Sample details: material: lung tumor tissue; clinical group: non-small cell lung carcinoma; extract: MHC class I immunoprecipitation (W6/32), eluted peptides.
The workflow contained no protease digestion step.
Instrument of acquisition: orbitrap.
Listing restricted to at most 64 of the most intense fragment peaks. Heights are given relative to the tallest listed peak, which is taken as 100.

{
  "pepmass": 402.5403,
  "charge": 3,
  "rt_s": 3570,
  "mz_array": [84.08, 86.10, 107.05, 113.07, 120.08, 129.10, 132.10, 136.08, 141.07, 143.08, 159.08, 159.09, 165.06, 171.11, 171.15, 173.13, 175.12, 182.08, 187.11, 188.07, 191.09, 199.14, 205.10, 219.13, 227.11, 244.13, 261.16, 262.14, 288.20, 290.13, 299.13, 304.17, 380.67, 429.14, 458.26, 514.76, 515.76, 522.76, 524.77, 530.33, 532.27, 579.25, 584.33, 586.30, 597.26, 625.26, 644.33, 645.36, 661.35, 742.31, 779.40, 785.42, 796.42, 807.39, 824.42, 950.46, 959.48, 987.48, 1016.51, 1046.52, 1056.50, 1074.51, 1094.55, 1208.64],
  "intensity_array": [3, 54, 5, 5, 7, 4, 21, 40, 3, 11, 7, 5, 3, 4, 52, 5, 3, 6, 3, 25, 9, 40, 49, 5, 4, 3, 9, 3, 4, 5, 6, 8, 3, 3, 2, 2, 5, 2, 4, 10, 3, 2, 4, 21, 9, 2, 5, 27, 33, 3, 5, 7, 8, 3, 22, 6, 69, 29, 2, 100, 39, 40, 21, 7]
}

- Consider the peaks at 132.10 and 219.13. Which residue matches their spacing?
  That is a gap of 87.03, so it matches serine (S) (residue mass 87.03).

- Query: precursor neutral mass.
  That works out to 1204.599 Da: (m/z − 1.00728) × 3.

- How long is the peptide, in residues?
  Length: 9 residues.

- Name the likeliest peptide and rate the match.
  1. SRFNRYYSL	98%

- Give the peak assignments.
  L/I immonium at 86.10; F immonium at 120.08; y1+ at 132.10; Y immonium at 136.08; y2+ at 219.13; b2-NH3+ at 227.11; b5-NH3+ at 644.33; b5+ at 661.35; a6+ at 796.42; b6-NH3+ at 807.39; b6+ at 824.42; a7+ at 959.48; b7+ at 987.48; a8+ at 1046.52; b8-H2O+ at 1056.50; b8+ at 1074.51

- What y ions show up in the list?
  y1 and y2.